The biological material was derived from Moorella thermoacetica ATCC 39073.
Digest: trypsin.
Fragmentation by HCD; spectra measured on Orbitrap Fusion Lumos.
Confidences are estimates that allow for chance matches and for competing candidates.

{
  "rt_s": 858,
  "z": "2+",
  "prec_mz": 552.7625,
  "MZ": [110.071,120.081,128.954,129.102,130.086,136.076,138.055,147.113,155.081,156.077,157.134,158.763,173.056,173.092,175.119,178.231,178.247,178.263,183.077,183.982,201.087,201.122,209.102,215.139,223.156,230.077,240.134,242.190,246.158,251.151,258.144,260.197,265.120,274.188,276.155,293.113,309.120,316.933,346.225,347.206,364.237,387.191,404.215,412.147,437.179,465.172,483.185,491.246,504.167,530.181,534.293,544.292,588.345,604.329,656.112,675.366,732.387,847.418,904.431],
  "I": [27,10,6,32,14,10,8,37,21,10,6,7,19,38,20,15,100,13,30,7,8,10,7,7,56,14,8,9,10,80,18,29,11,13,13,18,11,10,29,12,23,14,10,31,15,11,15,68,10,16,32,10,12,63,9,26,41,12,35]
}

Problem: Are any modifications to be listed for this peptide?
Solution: Modifications to report: none.

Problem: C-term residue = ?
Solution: K, lysine.

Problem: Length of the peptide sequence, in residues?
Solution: 11 residues.

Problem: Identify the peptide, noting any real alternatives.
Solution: EAGDGALSQEK [high]

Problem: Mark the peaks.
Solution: 129.10 [y1-H2O], 130.09 [y1-NH3], 147.11 [y1], 173.09 [a2], 183.08 [b2-H2O], 201.09 [b2], 230.08 [int(GDG)], 258.14 [y2-H2O], 276.16 [y2], 387.19 [y3-NH3], 404.22 [y3], 412.15 [b5-H2O], 483.19 [b6-H2O], 491.25 [y4], 604.33 [y5], 675.37 [y6], 732.39 [y7], 847.42 [y8], 904.43 [y9]

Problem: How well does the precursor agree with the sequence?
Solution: The error is +0.9 ppm relative to the theoretical m/z of 552.7620.

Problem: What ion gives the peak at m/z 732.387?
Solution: The ion y7 gives the peak at m/z 732.387; it corresponds to the last 7 residues (GALSQEK), charge 1+.